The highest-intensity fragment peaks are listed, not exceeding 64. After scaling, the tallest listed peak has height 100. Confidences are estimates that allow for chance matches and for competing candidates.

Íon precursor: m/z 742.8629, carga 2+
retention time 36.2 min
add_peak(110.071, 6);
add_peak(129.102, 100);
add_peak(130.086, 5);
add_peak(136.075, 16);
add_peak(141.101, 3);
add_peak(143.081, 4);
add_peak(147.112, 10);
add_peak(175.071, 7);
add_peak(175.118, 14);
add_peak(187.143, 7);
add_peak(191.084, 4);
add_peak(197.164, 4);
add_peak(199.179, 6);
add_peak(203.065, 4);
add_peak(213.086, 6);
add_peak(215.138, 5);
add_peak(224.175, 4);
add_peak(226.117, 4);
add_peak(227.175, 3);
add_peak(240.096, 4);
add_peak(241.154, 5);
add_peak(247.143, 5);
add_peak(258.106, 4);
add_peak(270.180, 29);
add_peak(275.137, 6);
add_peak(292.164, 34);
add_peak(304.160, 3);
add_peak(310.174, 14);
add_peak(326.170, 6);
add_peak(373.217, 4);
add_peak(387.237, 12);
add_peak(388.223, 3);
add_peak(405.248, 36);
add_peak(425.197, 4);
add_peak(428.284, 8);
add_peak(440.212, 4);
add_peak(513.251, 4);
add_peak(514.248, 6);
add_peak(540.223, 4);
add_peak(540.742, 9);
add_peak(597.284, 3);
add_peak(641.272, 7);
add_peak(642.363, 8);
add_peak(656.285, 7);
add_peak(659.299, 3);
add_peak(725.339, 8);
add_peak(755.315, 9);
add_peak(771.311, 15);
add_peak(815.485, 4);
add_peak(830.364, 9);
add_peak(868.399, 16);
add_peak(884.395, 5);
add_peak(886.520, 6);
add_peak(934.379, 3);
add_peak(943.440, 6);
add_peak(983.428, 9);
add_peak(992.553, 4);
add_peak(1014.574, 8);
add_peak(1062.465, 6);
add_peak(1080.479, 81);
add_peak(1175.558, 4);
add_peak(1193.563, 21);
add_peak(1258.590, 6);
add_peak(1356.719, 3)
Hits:
  YKLPDLNTDDYK [0.99]
Modifications: none; Elemental formula: C67H101N15O23; Error: -5.5 ppm; Explained intensity: 65%; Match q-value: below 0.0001; Stretches of unproven order: Y1-K2
Assigned peaks:
add_peak(110.071, 6) <unknown>;
add_peak(129.102, 100) <y1-H2O+>;
add_peak(130.086, 5) <y1-NH3+>;
add_peak(136.075, 16) <immonium Y>;
add_peak(141.101, 3) <unknown>;
add_peak(143.081, 4) <unknown>;
add_peak(147.112, 10) <y1+>;
add_peak(175.071, 7) <unknown>;
add_peak(175.118, 14) <unknown>;
add_peak(187.143, 7) <unknown>;
add_peak(191.084, 4) <unknown>;
add_peak(197.164, 4) <unknown>;
add_peak(199.179, 6) <unknown>;
add_peak(203.065, 4) <unknown>;
add_peak(213.086, 6) <PD internal>;
add_peak(215.138, 5) <unknown>;
add_peak(224.175, 4) <unknown>;
add_peak(226.117, 4) <unknown>;
add_peak(227.175, 3) <unknown>;
add_peak(240.096, 4) <unknown>;
add_peak(241.154, 5) <unknown>;
add_peak(247.143, 5) <unknown>;
add_peak(258.106, 4) <unknown>;
add_peak(270.180, 29) <unknown>;
add_peak(275.137, 6) <b2-NH3+>;
add_peak(292.164, 34) <b2+>;
add_peak(304.160, 3) <unknown>;
add_peak(310.174, 14) <y2+>;
add_peak(326.170, 6) <LPD internal>;
add_peak(373.217, 4) <unknown>;
add_peak(387.237, 12) <b3-H2O+>;
add_peak(388.223, 3) <b3-NH3+>;
add_peak(405.248, 36) <b3+>;
add_peak(425.197, 4) <y3+>;
add_peak(428.284, 8) <unknown>;
add_peak(440.212, 4) <PDLN internal>;
add_peak(513.251, 4) <unknown>;
add_peak(514.248, 6) <unknown>;
add_peak(540.223, 4) <y4+>;
add_peak(540.742, 9) <y9++>;
add_peak(597.284, 3) <y10++>;
add_peak(641.272, 7) <y5+>;
add_peak(642.363, 8) <unknown>;
add_peak(656.285, 7) <PDLNTD internal>;
add_peak(659.299, 3) <unknown>;
add_peak(725.339, 8) <unknown>;
add_peak(755.315, 9) <y6+>;
add_peak(771.311, 15) <unknown>;
add_peak(815.485, 4) <unknown>;
add_peak(830.364, 9) <unknown>;
add_peak(868.399, 16) <y7+>;
add_peak(884.395, 5) <unknown>;
add_peak(886.520, 6) <unknown>;
add_peak(934.379, 3) <unknown>;
add_peak(943.440, 6) <unknown>;
add_peak(983.428, 9) <y8+>;
add_peak(992.553, 4) <unknown>;
add_peak(1014.574, 8) <unknown>;
add_peak(1062.465, 6) <y9-H2O+>;
add_peak(1080.479, 81) <y9+>;
add_peak(1175.558, 4) <b10+>;
add_peak(1193.563, 21) <y10+>;
add_peak(1258.590, 6) <unknown>;
add_peak(1356.719, 3) <unknown>

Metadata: Peptides were generated by digestion with trypsin. Mass spectrometer: Orbitrap Exploris 480. Fragmentation method: HCD.